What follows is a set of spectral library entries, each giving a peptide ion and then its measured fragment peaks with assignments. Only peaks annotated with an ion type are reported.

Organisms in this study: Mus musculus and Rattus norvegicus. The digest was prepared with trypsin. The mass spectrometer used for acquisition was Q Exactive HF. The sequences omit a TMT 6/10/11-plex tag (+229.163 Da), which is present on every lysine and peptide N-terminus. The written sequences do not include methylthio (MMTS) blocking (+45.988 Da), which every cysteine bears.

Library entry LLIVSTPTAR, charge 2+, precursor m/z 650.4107
112.086	7	imm(R-NH3)
145.096	3	int TA-CO
155.080	3	int TA-H2O
158.091	16	y(1)-NH3
171.112	10	int TP-CO
173.091	4	int TA
175.118	30	y(1)
181.096	12	int TP-H2O
185.164	2	int IV-CO
187.107	7	int VS
199.107	8	int TP
199.179	12	int LI-CO
213.158	3	int IV
227.174	9	int LI
229.128	7	y(2)-NH3
230.169	100	tag ion
246.154	7	y(2)
252.133	7	int PTA-H2O
270.143	3	int PTA
315.257	24	a(1)
343.252	53	b(1)
427.228	9	y(4)-NH3
428.341	9	a(2)
444.255	3	y(4)
456.336	49	b(2)
569.420	33	b(3)
632.330	7	y(6)
641.406	3	precursor-H2O 2+
668.490	13	b(4)
731.399	14	y(7)
737.512	7	b(5)-H2O
755.518	7	b(5)
844.481	16	y(8)
856.565	8	b(6)
957.568	18	y(9)
Match confidence: near certain, 99%

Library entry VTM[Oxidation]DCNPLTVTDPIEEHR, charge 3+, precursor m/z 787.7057
110.071	34	imm(H)
112.086	5	imm(R-NH3)
158.092	7	y(1)-NH3
173.127	7	int TV-CO
175.118	34	y(1)
183.148	41	int PL-CO
201.122	8	int TV
211.143	10	int PL
215.137	5	int LT
230.169	73	tag ion
249.096	6	int EH-H2O
267.107	8	int EH
295.150	5	y(2)-NH3
301.242	17	a(1)
312.175	21	y(2)
329.236	30	b(1)
340.185	7	int PIE
390.701	6	y(6) 2+
412.272	7	b(2)-H2O
430.283	28	b(2)
441.219	9	y(3)
628.349	36	b(4)-CH4SO
692.345	27	b(4)
780.395	100	y(6)
891.384	21	b(6)-CH4SO
895.424	20	y(7)
955.380	74	b(6)
996.471	29	y(8)
1095.533	10	y(9)
1196.584	36	y(10)
Match confidence: near certain, 99%

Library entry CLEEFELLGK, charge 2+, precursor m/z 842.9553
120.080	20	imm(F)
215.137	5	int LE-CO
230.169	100	tag ion
243.132	3	int LE
249.122	4	int EF-CO
259.090	3	int EE
277.115	4	int EF
351.170	21	a(1)
376.273	13	y(1)
379.164	36	b(1)
433.295	27	y(2)
464.252	12	a(2)
492.247	17	b(2)
546.377	15	y(3)
593.295	10	a(3)
621.290	28	b(3)
659.462	13	y(4)
722.338	9	a(4)
750.330	22	b(4)
833.950	5	precursor-H2O 2+
897.399	6	b(5)
935.567	6	y(6)
998.444	5	a(6)
1026.441	20	b(6)
1064.615	6	y(7)
1139.526	13	b(7)
Match confidence: near certain, 99%

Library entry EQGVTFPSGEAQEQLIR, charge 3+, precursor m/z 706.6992
120.080	100	imm(F)
157.096	13	int GV
158.091	7	y(1)-NH3
167.080	8	int PS-H2O
175.118	29	y(1)
183.076	7	int EA-H2O
185.091	10	int PS
187.070	5	int GE
200.102	9	int AQ
201.086	3	int EA
224.102	7	int PSG-H2O
230.169	44	tag ion
240.096	11	int QE-H2O
242.112	3	int PSG
258.107	16	int QE
271.175	3	y(2)-NH3
274.102	6	int SGE
288.201	9	y(2)
331.216	17	a(1)
359.210	30	b(1)
371.154	13	int PSGE
386.164	4	int QEQ
401.284	3	y(3)
442.191	7	int PSGEA
459.273	10	a(2)
487.268	33	b(2)
516.294	8	a(3)
529.343	15	y(4)
544.290	69	b(3)
614.317	22	y(11) 2+
615.363	29	a(4)
643.357	46	b(4)
658.385	17	y(5)
726.394	56	b(5)-H2O
744.404	65	b(5)
769.413	5	y(6)-NH3
786.441	22	y(6)
857.478	23	y(7)
863.476	12	a(6)
873.462	18	b(6)-H2O
891.472	39	b(6)
986.521	6	y(8)
1043.542	22	y(9)
1130.572	25	y(10)
1209.617	7	y(11)-H2O
1210.612	7	y(11)-H2O 13C
1227.627	38	y(11)
Match confidence: near certain, 99%

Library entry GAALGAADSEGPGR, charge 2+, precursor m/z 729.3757
112.086	5	imm(R-NH3)
155.080	33	int GP
158.091	39	y(1)-NH3
175.118	39	y(1)
187.070	7	int AD
200.101	7	int GAA
215.112	9	y(2)-NH3
230.168	80	tag ion
287.189	36	b(1)
312.164	31	y(3)-NH3
330.231	31	a(2)
358.226	51	b(2)
369.185	17	y(4)-NH3
386.212	71	y(4)
401.269	16	a(3)
429.264	74	b(3)
542.347	47	b(4)
599.368	40	b(5)
602.288	80	y(6)
856.467	100	b(8)
916.407	12	y(10)
1072.540	31	b(10)
Match confidence: near certain, 99%